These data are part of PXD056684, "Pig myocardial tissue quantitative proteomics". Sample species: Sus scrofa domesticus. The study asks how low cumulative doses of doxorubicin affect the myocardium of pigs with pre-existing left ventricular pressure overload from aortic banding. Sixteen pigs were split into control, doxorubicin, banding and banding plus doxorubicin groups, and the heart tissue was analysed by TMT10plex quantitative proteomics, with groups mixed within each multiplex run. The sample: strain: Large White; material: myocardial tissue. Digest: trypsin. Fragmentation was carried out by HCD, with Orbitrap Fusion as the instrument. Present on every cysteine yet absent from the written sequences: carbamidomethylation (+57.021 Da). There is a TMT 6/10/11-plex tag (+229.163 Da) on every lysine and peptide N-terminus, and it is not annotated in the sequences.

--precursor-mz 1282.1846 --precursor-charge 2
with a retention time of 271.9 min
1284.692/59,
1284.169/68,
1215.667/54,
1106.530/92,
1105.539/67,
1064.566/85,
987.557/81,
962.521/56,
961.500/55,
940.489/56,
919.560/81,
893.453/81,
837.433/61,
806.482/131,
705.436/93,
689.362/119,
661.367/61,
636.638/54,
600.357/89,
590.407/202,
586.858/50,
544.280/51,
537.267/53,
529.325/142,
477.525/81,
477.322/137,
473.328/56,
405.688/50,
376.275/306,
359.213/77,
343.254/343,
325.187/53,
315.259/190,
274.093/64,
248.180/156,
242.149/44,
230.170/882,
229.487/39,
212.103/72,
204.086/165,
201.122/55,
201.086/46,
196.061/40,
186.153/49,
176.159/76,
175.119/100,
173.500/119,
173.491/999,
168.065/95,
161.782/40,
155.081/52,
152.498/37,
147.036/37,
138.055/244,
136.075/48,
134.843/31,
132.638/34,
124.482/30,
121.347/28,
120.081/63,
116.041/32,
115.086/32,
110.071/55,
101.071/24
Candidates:
1. IWCFGPDGTGPNILTDITK	very high
Chemical formula: C111[13C]8H185N25[15N]2O33S
Precursor mass error: -0.4 ppm
Matched intensity: 40%
Cleavages seen: 10 of 18
Measured neutral mass: 2562.355 Da
Peak annotations: 376.275 y1 | 477.322 y2 | 590.407 y3 | 705.436 y4 | 806.482 y5 | 919.560 y6 | 343.254 b1 | 689.362 b3 | 893.453 b5 | 1105.539 b7 | 315.259 a1 | 661.367 a3 | 325.187 internal-PNI | 120.081 imm. F | 230.170 intact tag